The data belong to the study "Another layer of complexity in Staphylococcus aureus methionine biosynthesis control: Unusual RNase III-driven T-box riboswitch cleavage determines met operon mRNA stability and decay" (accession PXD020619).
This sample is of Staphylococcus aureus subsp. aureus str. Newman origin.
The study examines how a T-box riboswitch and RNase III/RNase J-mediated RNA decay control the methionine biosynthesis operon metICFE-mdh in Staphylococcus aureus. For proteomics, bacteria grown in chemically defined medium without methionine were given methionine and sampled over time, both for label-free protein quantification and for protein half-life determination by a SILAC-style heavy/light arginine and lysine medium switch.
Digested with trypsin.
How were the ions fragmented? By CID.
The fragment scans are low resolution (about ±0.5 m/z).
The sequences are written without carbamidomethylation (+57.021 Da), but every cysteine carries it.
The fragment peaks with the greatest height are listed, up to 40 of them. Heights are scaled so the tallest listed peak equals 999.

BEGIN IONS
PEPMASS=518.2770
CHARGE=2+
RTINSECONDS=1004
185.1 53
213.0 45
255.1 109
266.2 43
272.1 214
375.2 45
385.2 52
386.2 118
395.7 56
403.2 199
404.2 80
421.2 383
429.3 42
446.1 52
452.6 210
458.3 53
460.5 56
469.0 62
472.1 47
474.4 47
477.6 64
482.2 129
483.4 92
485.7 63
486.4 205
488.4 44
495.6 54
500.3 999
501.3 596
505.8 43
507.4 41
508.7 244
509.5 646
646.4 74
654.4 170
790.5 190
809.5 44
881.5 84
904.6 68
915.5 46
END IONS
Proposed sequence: MNK[Label:13C(6)15N(2)]EQLEK[Label:13C(6)15N(2)]
Estimated probability: 99%
Chemical formula: C30[13C]12H74N8[15N]4O15S | Share of listed intensity explained: 25% | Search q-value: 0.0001 | Order taken from the database: E4-E7
Fragment ions: 654.4: y5; 790.5: y6; 904.6: y7; 452.6: y7^2+; 881.5: b7; 266.2: y2-H2O; 507.4: y4-H2O; 509.5: precursor-H2O^2+